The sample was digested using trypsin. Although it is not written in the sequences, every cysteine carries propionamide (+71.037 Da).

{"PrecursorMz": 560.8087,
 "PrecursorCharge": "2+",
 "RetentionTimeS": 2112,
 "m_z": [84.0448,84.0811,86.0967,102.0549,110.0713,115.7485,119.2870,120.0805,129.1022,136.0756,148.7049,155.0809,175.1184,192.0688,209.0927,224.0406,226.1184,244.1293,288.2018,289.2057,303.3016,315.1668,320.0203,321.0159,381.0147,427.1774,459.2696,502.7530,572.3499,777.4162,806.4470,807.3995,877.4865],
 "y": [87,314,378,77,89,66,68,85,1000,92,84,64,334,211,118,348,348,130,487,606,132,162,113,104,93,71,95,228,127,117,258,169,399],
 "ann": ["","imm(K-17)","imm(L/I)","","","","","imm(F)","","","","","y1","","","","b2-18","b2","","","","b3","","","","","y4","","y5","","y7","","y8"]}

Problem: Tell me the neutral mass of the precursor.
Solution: Using (m/z − 1.00728) × 2, the mass is 1119.603 Da.

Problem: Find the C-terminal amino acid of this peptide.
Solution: R (arginine).

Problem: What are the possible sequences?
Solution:
1. DKASFLNAVR (99%)

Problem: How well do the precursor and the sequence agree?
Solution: Expected m/z 560.8091; deviation -0.7 ppm.

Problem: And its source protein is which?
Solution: Evolutionarily conserved signaling intermediate in Toll pathway, mitochondrial (Ecsit, Q9QZH6), residues 85 to 94.